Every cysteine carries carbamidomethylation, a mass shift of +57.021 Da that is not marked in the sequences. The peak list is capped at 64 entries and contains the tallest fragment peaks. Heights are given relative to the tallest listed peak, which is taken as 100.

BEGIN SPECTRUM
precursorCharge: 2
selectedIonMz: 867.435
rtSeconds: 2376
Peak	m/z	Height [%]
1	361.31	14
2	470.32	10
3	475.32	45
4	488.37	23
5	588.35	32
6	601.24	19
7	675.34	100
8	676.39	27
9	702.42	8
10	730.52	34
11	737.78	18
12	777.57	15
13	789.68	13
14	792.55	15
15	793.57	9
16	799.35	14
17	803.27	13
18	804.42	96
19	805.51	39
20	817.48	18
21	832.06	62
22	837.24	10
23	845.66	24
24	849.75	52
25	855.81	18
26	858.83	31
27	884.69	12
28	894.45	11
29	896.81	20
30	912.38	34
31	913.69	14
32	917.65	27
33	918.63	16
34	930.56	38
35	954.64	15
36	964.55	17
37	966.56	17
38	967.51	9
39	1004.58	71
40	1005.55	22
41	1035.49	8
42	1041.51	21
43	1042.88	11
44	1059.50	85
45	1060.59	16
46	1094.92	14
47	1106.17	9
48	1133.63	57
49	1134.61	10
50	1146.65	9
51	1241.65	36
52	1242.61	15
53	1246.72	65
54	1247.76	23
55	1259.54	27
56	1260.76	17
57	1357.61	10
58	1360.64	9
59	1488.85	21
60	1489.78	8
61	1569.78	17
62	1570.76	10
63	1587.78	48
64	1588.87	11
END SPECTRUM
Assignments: 675.34 y6+ | 804.42 y7+ | 1059.50 b10+ | 1004.58 y9+ | 1246.72 y11+ | 1133.63 y10+ | 1587.78 b15+ | 475.32 y4+ | 805.51 y7+ 13C | 930.56 b9+ | 1241.65 b12-H2O+ | 730.52 b7+ | 588.35 y5+ | 858.83 precursor-H2O++ | 917.65 y8+ | 1259.54 b12+ | 676.39 y6+ 13C | 488.37 b5+ | 1247.76 y11+ 13C | 1005.55 y9+ 13C | 1041.51 b10-H2O+ | 1488.85 b14+ | 601.24 b6+ | 817.48 b8+ | 1569.78 b15-H2O+ | 1060.59 b10+ 13C | 918.63 y8+ 13C | 1242.61 b12-H2O+ 13C | 361.31 y3+ | 799.35 b8-H2O+ | 1134.61 y10+ 13C | 470.32 b5-H2O+ | 1146.65 b11+ | 702.42 a7+ | 1489.78 b14+ 13C
Top candidate: GAMDIIESIESLNDVK 99%
Modifications: none
Calculated mass: 1732.8553 Da
Matched intensity: 70%
Cleavages seen: 11 of 15
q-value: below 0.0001
Protein match: NAD(P)H-dependent oxidoreductase subunit E (B2M23_19315, A0AAC9QXI3)
Species: Eubacterium limosum
Precursor neutral mass: 1732.855 Da
Stretches of unproven order: G1-I5

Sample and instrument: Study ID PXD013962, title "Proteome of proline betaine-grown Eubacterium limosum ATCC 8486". The biological material was derived from Eubacterium limosum. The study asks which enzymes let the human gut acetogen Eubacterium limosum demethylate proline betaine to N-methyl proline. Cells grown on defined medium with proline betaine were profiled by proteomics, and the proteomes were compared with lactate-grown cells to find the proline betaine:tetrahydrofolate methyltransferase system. Recorded for this sample: strain: ATCC 8486; material: cells; medium: defined medium with 50 mM proline betaine; treatment: growth substrate proline betaine. The enzyme used for digestion was trypsin. Spectra were acquired on Orbitrap Fusion. Fragments were measured at unit resolution, so match them within 0.5 m/z.